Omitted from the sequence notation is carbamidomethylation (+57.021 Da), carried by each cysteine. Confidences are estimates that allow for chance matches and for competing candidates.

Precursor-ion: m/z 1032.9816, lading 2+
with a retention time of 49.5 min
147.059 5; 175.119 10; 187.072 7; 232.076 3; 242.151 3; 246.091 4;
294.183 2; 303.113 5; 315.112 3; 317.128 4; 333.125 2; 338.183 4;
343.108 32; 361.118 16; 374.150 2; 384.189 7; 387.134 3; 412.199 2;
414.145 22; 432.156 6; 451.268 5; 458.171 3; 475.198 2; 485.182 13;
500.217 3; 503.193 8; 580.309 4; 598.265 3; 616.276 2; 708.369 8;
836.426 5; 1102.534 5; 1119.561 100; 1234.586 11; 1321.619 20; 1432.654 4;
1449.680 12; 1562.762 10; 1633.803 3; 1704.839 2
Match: (+43.01)-EGMAALQSDPWQQELYR 99%
Modified residues: carbamylation on the N-terminus
Calculated mass: 2063.9371 Da
Intensity explained: 86%
Bond coverage: 13 of 16
Organism: Homo sapiens
Neutral mass: 2063.949 Da
What each peak is:
147.059 5 unknown; 175.119 10 y1; 187.072 7 unknown; 232.076 3 unknown; 242.151 3 int. LQ; 246.091 4 unknown;
294.183 2 unknown; 303.113 5 unknown; 315.112 3 unknown; 317.128 4 unknown; 333.125 2 a3; 338.183 4 y2;
343.108 32 b3-H2O; 361.118 16 b3; 374.150 2 unknown; 384.189 7 unknown; 387.134 3 unknown; 412.199 2 int. PWQ;
414.145 22 b4-H2O; 432.156 6 b4; 451.268 5 y3; 458.171 3 unknown; 475.198 2 a5; 485.182 13 b5-H2O;
500.217 3 unknown; 503.193 8 b5; 580.309 4 y4; 598.265 3 b6-H2O; 616.276 2 b6; 708.369 8 y5;
836.426 5 y6; 1102.534 5 y8-NH3; 1119.561 100 y8; 1234.586 11 y9; 1321.619 20 y10; 1432.654 4 y11-NH3;
1449.680 12 y11; 1562.762 10 y12; 1633.803 3 y13; 1704.839 2 y14

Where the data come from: Derived from Homo sapiens. Experimental condition: clinical group: histologically normal; time: adult; material: heart; extract: SDS-PAGE gel protein fractionation; method: gel fractionation, LTQ Orbitrap Velos; fraction: 08. Proteins were cut into peptides with trypsin. Frag. method: HCD.